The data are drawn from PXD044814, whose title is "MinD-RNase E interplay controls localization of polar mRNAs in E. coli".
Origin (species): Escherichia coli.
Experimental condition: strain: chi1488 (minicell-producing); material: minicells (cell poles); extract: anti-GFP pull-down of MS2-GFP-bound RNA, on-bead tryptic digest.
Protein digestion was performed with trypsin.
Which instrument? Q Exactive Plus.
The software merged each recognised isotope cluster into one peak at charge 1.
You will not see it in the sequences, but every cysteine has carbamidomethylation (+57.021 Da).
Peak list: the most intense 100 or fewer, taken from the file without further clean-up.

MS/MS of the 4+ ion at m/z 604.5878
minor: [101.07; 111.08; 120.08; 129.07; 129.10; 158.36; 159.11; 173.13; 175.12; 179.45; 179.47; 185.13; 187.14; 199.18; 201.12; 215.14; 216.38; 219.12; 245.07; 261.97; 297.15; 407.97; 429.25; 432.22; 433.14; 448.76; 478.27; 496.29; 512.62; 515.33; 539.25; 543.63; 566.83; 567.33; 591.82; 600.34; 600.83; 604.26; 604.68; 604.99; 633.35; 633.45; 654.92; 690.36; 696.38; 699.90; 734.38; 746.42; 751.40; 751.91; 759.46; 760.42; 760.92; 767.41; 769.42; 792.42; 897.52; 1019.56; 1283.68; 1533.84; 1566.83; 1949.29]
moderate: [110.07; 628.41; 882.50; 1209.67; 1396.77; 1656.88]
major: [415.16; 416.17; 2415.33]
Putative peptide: LIARDEALHLTGTQHMLNLLR
Assignment confidence: 0.99
Other possibilities: none
Modifications: none
Chemical formula: C105H179N33O30S
Matched intensity: 50%
Backbone bonds with an ion: 11 of 20
Source protein: Ribonucleoside-diphosphate reductase 1 subunit beta (nrdB, P69925)
Location: 234-254
Species: Escherichia coli
Residues whose order the peaks leave open: L1-A7, G12-T13, N18-L20
Peak identities: imm Q = 101.07, imm H = 110.07, imm H iso1 = 111.08, y1 = 175.12, a2 = 199.18, y7^2+ = 448.76, y4 = 515.33, b10^2+ = 566.83, y10^2+ = 591.82, y5 = 628.41, y11-18^2+ = 633.35, b13^2+ = 696.38, b7-18 = 751.40, y6 = 759.46, b14^2+ = 760.42, y13^2+ = 767.41, b7 = 769.42, b8 = 882.50, b9 = 1019.56, y11 = 1283.68, y12 = 1396.77, y13 = 1533.84, b15 = 1656.88, prec = 2415.33